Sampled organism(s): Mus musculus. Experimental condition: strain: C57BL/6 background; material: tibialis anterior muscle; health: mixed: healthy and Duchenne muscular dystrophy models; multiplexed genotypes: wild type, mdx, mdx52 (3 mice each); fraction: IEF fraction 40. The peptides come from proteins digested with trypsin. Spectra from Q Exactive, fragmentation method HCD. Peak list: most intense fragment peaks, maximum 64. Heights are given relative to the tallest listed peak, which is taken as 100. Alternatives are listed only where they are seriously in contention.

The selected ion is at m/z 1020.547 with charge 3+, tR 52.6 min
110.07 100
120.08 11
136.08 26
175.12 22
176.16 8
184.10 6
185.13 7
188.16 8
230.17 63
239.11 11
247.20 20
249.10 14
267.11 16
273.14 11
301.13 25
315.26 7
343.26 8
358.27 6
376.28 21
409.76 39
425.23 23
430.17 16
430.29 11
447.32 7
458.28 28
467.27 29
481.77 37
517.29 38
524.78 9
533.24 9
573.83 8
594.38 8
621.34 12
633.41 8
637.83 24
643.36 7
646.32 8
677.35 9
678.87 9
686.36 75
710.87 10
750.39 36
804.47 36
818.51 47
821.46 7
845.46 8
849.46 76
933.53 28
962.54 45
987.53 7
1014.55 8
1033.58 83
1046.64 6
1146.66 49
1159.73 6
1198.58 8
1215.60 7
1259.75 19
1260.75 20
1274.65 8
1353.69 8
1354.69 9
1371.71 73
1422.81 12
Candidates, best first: {"(tmt)-K(succ)YEVLALLYHEPPEDDK(tmt)ASQR": "fairly high"}
PTMs: a TMT 6/10/11-plex tag on the N-terminus, succinylation on K1 and a TMT 6/10/11-plex tag on K17 | Calculated monoisotopic mass: 3058.6017 Da | Share of listed intensity explained: 83% | Bond coverage: 15 of 20 | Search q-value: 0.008 | Organism: Mus musculus | Neutral mass: 3058.619 Da | Stretches of unproven order: H10-E11, P13-E14, K17-Q20
Assigned peaks: y1 +R (175.12), y5 (818.51), y5++ (409.76), y6 +D (933.53), y6++ (467.27), y7++ +D (524.78), y9 +PE (1274.65), y9++ (637.83), y10 +P (1371.71), y10++ (686.36), b1 +(tmt)-K(succ) (458.28), b2 +Y (621.34), b3 +E (750.39), b4 +V (849.46), b4++ (425.23), b5 +L (962.54), b5++ (481.77), b6 +A (1033.58), b6++ (517.29), b7 +L (1146.66), b7++ (573.83), b8 +L (1259.75), b9 +Y (1422.81), y10-H2O (1353.69), y10-NH3 (1354.69), y10-H2O++ (677.35), a1 (430.29), a4 (821.46), precursor-H2O+++ (1014.55), int. LA (185.13), int. HE-CO (239.11), int. HE-H2O (249.10), int. HE (267.11), int. YH-CO (273.14), int. YH (301.13), int. YHE (430.17), imm H (110.07), imm Y (136.08), intact tag (230.17), b8 isotope (1260.75)